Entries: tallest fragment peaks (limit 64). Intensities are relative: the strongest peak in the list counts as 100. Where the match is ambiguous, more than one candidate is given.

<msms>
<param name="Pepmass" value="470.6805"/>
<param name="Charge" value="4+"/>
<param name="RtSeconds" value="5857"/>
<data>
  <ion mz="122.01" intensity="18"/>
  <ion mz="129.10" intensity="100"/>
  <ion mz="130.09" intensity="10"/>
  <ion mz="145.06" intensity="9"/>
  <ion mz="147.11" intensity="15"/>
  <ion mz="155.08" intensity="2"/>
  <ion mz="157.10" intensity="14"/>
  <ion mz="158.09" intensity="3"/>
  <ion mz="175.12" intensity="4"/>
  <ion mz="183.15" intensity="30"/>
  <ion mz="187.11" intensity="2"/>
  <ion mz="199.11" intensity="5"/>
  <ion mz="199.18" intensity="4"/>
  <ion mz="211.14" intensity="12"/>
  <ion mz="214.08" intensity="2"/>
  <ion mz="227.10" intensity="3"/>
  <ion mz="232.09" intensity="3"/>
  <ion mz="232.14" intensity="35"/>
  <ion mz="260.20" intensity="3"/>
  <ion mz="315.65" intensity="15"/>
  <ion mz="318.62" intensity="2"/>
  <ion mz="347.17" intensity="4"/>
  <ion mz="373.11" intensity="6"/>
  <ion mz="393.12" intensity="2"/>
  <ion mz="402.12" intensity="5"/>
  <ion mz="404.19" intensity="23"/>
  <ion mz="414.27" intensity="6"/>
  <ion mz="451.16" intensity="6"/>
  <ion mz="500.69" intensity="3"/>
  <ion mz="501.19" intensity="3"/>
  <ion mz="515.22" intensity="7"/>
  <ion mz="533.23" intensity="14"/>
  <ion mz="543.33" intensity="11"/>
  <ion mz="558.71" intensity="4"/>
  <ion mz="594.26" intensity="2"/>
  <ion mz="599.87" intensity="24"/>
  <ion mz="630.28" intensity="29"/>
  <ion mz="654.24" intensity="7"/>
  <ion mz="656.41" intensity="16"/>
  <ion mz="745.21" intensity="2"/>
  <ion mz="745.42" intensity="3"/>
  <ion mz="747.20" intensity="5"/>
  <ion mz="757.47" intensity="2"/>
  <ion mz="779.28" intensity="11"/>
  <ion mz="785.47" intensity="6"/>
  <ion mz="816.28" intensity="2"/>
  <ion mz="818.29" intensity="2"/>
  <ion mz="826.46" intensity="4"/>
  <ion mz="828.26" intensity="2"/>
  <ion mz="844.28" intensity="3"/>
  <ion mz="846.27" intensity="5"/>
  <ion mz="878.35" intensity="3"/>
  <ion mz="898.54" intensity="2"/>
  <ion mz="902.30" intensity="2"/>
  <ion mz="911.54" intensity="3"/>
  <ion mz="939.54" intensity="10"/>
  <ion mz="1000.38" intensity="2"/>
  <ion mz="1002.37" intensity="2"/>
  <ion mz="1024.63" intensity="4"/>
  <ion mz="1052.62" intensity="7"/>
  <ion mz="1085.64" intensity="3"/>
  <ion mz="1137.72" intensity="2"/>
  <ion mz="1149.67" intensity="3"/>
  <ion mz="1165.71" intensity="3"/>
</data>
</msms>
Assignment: GVSGSC[+45.9877]NIDVVC[+45.9877]PEGDGR with an aluminium ion in place of three protons (+23.958 Da); the site is not settled
Estimated confidence: 90%
From protein: Protease 1 (P15636); Protein's organism: Achromobacter lyticus; Observed mass: 1878.693 Da
Ions assigned: 129.10 (a_2) | 145.06 (int SG) | 157.10 (b_2) | 158.09 (y_1-NH3) | 175.12 (y_1) | 187.11 (int VS) | 199.11 (int PE-CO) | 214.08 (int SGS-H2O) | 227.10 (int PE) | 232.09 (int SGS) | 232.14 (y_2) | 315.65 (y_6²⁺) | 347.17 (y_3) | 404.19 (y_4) | 515.22 (y_5-H2O) | 533.23 (y_5) | 558.71 (y_10²⁺) | 630.28 (y_6) | 779.28 (y_7) | 878.35 (y_8)

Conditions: The sample comes from Marchantia polymorpha. The peptides result from digestion with trypsin. Tandem mass spectra were obtained on Orbitrap Exploris 480 by means of HCD fragmentation.